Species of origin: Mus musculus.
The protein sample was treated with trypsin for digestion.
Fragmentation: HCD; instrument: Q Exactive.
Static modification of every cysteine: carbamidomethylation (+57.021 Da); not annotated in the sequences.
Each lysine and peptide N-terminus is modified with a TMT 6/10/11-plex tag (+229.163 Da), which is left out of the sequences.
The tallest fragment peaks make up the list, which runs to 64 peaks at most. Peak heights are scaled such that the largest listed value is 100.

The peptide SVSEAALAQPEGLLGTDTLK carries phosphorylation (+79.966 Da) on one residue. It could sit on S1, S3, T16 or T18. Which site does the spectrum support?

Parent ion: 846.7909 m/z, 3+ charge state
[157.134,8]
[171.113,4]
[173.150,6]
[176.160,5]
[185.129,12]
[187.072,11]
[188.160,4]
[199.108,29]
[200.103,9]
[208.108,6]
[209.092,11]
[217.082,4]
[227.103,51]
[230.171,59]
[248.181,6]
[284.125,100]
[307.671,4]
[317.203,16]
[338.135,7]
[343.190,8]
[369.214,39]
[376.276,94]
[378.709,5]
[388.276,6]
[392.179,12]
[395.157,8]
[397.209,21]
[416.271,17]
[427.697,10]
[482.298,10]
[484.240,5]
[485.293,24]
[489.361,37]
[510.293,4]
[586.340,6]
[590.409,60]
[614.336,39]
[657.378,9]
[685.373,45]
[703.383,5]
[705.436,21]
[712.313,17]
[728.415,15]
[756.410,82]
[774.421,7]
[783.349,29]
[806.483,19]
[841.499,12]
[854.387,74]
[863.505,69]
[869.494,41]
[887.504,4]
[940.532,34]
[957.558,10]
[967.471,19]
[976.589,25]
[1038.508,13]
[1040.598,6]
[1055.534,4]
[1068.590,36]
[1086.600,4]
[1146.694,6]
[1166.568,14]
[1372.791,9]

Judged by b1 at 317.203 and b2 at 416.271, the fit is to S3 and not to S1. The signal assigned to b5 at 783.349, b6 at 854.387 and y6 at 863.505 is compatible with S3 and not with T16. For y3 at 590.409, b6 at 854.387 and y6 at 863.505, S3 gives a match and placement on T18 gives none. S3 bears the modification, and the peptide is SVS[Phospho]EAALAQPEGLLGTDTLK.

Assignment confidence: near certain, 99%
Assignments:
mz,ion
376.276,y1
489.361,y2
590.409,y3
705.436,y4
806.483,y5
863.505,y6
976.589,y7
1146.694,y9
1372.791,y11
317.203,b1
416.271,b2
712.313,b4
783.349,b5
854.387,b6
967.471,b7
1038.508,b8
1166.568,b9
485.293,b3-H3PO4
614.336,b4-H3PO4
685.373,b5-H3PO4
756.410,b6-H3PO4
869.494,b7-H3PO4
940.532,b8-H3PO4
1068.590,b9-H3PO4
388.276,a2
157.134,internal AL-CO
171.113,internal GL
185.129,internal AL
187.072,internal EG
199.108,internal PE-CO
200.103,internal AQ
209.092,internal PE-H2O
217.082,internal TD
227.103,internal PE
284.125,internal PEG
397.209,internal PEGL
510.293,internal PEGLL
230.171,intact tag